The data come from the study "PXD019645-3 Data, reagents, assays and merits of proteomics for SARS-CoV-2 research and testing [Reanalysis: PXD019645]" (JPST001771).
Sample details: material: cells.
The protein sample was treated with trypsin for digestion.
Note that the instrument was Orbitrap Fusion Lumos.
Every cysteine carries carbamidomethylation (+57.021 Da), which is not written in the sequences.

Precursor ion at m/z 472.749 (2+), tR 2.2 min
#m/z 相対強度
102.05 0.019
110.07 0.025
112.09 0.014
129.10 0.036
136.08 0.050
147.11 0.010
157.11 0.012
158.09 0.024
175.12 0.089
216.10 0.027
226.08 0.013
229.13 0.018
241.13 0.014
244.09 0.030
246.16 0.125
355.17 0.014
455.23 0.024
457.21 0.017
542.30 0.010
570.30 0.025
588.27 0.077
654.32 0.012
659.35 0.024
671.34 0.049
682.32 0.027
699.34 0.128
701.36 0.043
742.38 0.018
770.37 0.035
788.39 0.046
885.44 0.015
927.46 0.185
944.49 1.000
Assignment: RENGLEAR - 0.99
Modified residues: none | Chemical formula: C37H65N15O14 | Theoretical neutral mass: 943.4835 Da | Bonds covered: 6 of 7 | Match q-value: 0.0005 | Order not shown by the fragments: N3-G4
Peaks accounted for: 102.05 E immonium, 112.09 R-NH3 immonium, 157.11 y1-H2O, 158.09 y1-NH3, 175.12 y1, 229.13 y2-NH3, 246.16 y2, 457.21 b4, 542.30 a5, 570.30 b5, 659.35 y6, 671.34 a6, 682.32 b6-NH3, 699.34 b6, 788.39 y7, 944.49 p